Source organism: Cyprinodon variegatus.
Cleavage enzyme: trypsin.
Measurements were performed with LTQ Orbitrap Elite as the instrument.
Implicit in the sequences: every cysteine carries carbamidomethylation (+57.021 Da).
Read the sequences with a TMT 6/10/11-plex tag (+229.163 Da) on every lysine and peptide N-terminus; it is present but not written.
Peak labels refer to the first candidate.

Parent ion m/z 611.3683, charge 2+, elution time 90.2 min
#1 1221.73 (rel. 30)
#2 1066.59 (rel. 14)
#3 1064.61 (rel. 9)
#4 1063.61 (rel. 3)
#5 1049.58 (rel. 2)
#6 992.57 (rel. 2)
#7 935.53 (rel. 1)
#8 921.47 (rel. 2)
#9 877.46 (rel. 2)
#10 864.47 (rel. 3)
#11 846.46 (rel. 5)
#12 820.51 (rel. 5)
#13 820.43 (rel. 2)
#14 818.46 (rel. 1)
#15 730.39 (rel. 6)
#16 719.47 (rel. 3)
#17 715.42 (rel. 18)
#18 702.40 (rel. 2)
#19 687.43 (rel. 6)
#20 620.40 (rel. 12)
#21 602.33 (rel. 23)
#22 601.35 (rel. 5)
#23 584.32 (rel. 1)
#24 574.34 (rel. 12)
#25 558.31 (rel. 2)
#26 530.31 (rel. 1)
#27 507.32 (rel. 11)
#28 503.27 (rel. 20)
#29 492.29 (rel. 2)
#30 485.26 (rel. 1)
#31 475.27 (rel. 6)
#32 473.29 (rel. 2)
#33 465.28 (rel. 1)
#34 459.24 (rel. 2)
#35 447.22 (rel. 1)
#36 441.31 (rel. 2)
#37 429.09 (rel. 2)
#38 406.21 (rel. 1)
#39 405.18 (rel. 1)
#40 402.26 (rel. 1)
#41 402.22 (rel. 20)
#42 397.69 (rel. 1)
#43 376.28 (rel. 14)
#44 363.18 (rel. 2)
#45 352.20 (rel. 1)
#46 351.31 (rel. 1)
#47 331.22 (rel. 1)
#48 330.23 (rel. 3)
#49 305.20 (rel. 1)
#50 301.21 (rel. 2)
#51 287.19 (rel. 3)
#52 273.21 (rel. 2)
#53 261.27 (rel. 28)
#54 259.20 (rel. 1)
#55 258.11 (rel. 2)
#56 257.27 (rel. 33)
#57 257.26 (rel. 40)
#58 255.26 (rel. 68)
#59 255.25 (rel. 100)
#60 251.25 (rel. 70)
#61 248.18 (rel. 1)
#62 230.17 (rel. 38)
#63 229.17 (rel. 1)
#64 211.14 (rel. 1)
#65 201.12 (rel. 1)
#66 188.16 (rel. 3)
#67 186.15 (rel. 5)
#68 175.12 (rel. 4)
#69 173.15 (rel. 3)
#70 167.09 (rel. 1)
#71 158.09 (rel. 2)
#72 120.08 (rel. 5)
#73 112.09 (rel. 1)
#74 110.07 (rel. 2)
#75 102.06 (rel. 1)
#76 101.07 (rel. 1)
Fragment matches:
230.17,cleaved tag
259.20,a1
287.19,b1
376.28,y1
402.22,b2
475.27,a3
485.26,b3-18
503.27,b3
507.32,y2
574.34,a4
584.32,b4-18
602.33,b4
620.40,y3
687.43,a5
715.42,b5
719.47,y4
818.46,a6
820.51,y5
846.46,b6
935.53,y6
1221.73,precursor
ID: GDTVLMK (confidence 0.98)
Modified residues: only the fixed ones; Elemental formula: C48[13C]8H98N10[15N]2O15S; Calculated monoisotopic mass: 1220.7204 Da; Intensity explained: 34%; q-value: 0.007; From protein: Transitional endoplasmic reticulum ATPase (A0A3Q2CVW5); Organism: Cyprinodon variegatus; Stretches of unproven order: none